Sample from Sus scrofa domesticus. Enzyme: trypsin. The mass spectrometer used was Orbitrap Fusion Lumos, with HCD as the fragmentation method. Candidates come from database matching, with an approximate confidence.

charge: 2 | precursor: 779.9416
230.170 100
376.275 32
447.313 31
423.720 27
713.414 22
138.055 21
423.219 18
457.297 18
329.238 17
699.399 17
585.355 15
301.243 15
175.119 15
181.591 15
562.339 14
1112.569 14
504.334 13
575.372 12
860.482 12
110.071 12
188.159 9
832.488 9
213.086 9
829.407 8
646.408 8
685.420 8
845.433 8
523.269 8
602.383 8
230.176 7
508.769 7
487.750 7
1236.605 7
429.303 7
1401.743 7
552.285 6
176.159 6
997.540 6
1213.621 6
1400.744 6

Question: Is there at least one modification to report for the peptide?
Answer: Yes, namely a TMT 6/10/11-plex tag on the N-terminus and a TMT 6/10/11-plex tag on K9.

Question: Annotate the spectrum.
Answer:
376.275,y1
447.313,y2
562.339,y3
699.399,y4
329.238,b1
457.297,b2
585.355,b3
713.414,b4
860.482,b5
997.540,b6
1112.569,b7
1213.621,y8-NH3
301.243,a1
429.303,a2
685.420,a4
832.488,a5
110.071,imm. H
230.170,cleaved tag

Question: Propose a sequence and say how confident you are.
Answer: (+229.16)-VQQQFHDAK(+229.16)
Certainty: secure

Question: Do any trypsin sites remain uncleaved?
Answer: It has none.

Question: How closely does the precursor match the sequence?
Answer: Calculated m/z 779.9407 implies an error of +1.1 ppm.